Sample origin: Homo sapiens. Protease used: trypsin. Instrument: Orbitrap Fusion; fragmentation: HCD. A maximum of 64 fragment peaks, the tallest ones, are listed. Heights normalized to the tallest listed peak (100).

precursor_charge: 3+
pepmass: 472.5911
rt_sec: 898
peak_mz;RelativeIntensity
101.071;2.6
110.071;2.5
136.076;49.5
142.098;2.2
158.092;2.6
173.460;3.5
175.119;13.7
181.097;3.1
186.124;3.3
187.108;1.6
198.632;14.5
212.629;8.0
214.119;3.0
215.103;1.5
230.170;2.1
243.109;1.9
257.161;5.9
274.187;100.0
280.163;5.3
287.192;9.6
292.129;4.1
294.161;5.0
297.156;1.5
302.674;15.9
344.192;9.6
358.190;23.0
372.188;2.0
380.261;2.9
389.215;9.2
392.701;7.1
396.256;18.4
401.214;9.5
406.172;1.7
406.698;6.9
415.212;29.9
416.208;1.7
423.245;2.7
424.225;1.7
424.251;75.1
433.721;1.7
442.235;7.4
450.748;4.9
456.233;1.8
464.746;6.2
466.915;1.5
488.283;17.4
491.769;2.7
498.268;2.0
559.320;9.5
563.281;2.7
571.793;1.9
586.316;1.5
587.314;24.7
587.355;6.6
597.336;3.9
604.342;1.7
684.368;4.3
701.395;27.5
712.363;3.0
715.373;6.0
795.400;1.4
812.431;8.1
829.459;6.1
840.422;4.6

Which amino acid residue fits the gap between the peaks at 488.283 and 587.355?
A difference of 99.072 is observed; it matches valine (V), residue mass 99.068.

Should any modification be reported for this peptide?
Yes, it is modified: a TMT 6/10/11-plex tag on the N-terminus.

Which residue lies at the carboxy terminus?
Arginine (R).

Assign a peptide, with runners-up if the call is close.
1. [TMT6plex]-GHYQNVVDVR, probability 0.99

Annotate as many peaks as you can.
* 175.119 = y1 +R
* 274.187 = y2 +V
* 389.215 = y3 +D
* 488.283 = y4 +V
* 587.355 = y5 +V
* 701.395 = y6 +N
* 829.459 = y7 +Q
* 287.192 = b1 +[TMT6plex]-G
* 424.251 = b2 +H
* 212.629 = b2^2
* 587.314 = b3 +Y
* 294.161 = b3^2
* 715.373 = b4 +Q
* 358.190 = b4^2
* 415.212 = b5^2 +N
* 464.746 = b6^2 +V
* 571.793 = b8^2 +VD
* 158.092 = y1-17
* 257.161 = y2-17
* 372.188 = y3-17
* 684.368 = y6-17
* 812.431 = y7-17
* 406.698 = b5-17^2
* 456.233 = b6-17^2
* 563.281 = b8-17^2
* 396.256 = a2
* 559.320 = a3
* 466.915 = precursor-17^3
* 186.124 = internal-NV-28
* 187.108 = internal-VD-28
* 214.119 = internal-NV
* 215.103 = internal-VD
* 243.109 = internal-QN
* 292.129 = internal-YQ
* 406.172 = internal-YQN
* 101.071 = immonium Q
* 110.071 = immonium H
* 136.076 = immonium Y
* 230.170 = intact tag

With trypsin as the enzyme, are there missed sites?
Count: 0.

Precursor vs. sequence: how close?
The theoretical m/z is 472.5913, which gives an error of -0.4 ppm.

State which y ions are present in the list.
y1, y2, y3, y4, y5, y6 and y7.

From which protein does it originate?
Semenogelin-2 (SEMG2, Q02383), residues 218 to 227.